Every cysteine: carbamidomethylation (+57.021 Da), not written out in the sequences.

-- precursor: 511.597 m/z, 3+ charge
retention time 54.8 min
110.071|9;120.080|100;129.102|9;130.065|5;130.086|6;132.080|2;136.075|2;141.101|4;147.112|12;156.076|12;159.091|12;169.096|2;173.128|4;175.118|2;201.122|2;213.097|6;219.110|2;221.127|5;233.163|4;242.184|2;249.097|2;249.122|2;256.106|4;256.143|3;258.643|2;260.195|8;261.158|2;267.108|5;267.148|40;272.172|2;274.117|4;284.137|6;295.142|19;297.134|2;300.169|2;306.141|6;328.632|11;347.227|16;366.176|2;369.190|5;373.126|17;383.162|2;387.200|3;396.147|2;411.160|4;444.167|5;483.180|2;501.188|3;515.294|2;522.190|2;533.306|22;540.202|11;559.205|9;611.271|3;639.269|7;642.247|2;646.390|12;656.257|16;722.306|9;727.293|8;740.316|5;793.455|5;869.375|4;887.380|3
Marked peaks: y1 (147.112), y2 (260.195), y3 (347.227), y4 (533.306), y5 (646.390), y6 (793.455), b4 (411.160), b5 (540.202), b6 (639.269), b7 (740.316), b8 (887.380), y1-H2O (129.102), y1-NH3 (130.086), y2-H2O (242.184), y4-H2O (515.294), y4-NH3(2+) (258.643), b5-H2O (522.190), b7-H2O (722.306), b8-H2O (869.375), a4 (383.162), a6 (611.271), internal-VT-CO (173.128), internal-VT (201.122), internal-TF-CO (221.127), internal-FL-CO (233.163), internal-EH-H2O (249.097), internal-TF (249.122), internal-WS-H2O (256.106), internal-FL (261.158), internal-EH (267.108), internal-LW-CO (272.172), internal-WS (274.117), internal-LW (300.169), internal-HEV (366.176), internal-LWS-H2O (369.190), internal-LWS (387.200), internal-EHE (396.147), internal-SEHE (483.180), immonium H (110.071), immonium F (120.080), immonium W (159.091)
What it could be: {"GSEHEVTFLWSLK": "firm"}
Modifications: none
Formula: C71H105N17O21
Share of listed intensity explained: 63%
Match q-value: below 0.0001
Protein match: Uncharacterized protein (PTTT1_LOCUS54550, A0A8J9TGV1)
Residues: 49-61
Observed mass: 1531.769 Da
Order not fixed by the main ion series: G1-H4

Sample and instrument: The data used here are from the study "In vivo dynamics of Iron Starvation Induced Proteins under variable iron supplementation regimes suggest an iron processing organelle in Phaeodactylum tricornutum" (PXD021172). Organism of origin: Phaeodactylum tricornutum. The sample: material: cells. The peptides result from digestion with trypsin. The instrument used was Q Exactive Plus.